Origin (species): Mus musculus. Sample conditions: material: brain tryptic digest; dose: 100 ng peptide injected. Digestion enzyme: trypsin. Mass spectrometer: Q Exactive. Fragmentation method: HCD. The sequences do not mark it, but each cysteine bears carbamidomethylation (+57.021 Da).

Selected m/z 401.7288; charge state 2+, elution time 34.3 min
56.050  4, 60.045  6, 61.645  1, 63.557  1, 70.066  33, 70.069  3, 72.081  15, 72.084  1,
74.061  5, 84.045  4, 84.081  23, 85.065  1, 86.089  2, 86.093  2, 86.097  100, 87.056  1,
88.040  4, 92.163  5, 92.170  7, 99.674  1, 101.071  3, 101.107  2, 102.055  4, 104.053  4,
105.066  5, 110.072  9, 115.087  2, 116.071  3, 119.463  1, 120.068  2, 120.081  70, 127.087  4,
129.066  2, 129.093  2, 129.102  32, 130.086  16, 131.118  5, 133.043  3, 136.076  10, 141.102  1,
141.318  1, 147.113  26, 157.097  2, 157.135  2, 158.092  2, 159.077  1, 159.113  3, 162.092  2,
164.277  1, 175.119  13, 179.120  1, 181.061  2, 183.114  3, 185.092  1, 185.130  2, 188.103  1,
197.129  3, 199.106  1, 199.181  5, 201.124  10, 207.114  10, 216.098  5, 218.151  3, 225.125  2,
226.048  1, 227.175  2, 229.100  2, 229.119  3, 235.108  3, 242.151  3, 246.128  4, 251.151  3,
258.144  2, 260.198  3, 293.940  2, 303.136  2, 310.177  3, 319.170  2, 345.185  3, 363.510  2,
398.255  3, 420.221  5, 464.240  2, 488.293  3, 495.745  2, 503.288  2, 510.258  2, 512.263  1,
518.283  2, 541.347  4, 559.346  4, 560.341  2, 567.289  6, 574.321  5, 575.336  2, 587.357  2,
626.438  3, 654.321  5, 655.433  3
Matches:
#1 SQVPMIK [medium, 80%]
Precursor neutral mass: 801.443 Da
Fragment matches: y1 at 147.113, y2 at 260.198, y4 at 488.293, y5 at 587.357, b2 at 216.098, y1-H2O at 129.102, y1-NH3 at 130.086, a1 at 60.045, a2 at 188.103, immonium P at 70.066, immonium V at 72.081, immonium Q-NH3 at 84.045, immonium K-NH3 at 84.081, immonium L/I at 86.097, immonium Q at 101.071, immonium K at 101.107, immonium M at 104.053